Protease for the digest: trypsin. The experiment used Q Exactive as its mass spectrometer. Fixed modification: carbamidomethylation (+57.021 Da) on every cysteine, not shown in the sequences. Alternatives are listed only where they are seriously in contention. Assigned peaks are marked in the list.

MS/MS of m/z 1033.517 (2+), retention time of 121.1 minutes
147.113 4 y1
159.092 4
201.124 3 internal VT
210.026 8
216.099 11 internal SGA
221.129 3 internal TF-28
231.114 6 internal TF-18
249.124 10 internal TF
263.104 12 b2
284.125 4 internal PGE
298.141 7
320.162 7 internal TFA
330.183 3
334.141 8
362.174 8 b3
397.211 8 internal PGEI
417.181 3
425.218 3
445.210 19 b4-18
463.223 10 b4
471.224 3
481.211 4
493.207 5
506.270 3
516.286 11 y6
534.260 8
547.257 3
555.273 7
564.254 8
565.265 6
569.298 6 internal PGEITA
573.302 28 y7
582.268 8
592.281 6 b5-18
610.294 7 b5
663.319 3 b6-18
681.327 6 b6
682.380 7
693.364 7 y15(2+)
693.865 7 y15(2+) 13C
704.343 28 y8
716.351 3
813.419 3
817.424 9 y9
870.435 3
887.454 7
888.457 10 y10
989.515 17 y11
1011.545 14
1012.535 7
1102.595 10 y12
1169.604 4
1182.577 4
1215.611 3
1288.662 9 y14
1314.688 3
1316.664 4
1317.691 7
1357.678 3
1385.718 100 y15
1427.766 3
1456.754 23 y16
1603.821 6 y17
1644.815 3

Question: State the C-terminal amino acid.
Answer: Lysine (K)

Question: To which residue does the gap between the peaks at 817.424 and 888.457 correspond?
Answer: The distance between the peaks is 71.033, which fits the residue mass of alanine (A), 71.037.

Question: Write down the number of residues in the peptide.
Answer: Residue count: 21.

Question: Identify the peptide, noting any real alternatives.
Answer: FDVTFAPGEITAIMGPSGAGK
Probability: 99%
Close rivals: none

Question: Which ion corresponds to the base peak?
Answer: Identity of m/z 1385.718: y15 - the last 15 residues (PGEITAIMGPSGAGK), charge 1+.

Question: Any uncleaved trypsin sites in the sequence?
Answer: None were missed.